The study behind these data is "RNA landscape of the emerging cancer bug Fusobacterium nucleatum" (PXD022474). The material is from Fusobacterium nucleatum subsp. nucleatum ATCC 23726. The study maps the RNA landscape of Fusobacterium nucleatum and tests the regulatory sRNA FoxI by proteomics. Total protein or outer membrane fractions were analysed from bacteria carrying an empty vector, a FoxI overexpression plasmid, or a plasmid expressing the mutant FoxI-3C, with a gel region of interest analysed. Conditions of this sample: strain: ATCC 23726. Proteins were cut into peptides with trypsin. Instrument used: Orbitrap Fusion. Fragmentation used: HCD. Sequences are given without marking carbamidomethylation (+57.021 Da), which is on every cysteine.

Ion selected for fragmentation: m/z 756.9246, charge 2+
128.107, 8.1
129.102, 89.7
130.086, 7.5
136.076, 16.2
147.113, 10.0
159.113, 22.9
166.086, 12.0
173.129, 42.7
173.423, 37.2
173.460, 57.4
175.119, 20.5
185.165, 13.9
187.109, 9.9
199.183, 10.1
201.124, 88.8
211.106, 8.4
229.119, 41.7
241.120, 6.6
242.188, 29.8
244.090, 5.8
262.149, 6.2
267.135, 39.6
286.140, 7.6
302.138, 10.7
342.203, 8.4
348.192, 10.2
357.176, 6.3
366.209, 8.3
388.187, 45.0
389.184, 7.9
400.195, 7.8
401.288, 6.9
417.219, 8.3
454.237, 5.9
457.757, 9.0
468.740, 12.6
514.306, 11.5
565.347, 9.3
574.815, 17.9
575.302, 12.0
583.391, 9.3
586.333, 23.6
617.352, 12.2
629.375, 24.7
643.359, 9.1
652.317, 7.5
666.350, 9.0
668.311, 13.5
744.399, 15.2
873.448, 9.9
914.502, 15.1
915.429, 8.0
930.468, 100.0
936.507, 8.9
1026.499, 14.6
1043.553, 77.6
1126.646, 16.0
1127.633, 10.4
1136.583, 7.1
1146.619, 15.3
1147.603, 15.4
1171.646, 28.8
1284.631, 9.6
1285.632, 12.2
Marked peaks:
- 175.119: y1
- 201.124: a2
- 211.106: b2-H2O
- 229.119: b2
- 342.203: b3
- 400.195: y3-NH3
- 417.219: y3
- 583.391: b5
- 586.333: y10^2
- 629.375: y5
- 744.399: y6
- 873.448: y7
- 930.468: y8
- 1043.553: y9
- 1171.646: y10
What it could be:
#1 EVIKLGEDVINQR (secure)
Theoretical neutral mass: 1511.8308 Da
Error: +2.6 ppm
Explained intensity: 37%
Bonds covered: 9 of 12
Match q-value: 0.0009
Protein match: FAD dependent oxidoreductase (fixC, D5REM2)
Protein positions: 188-200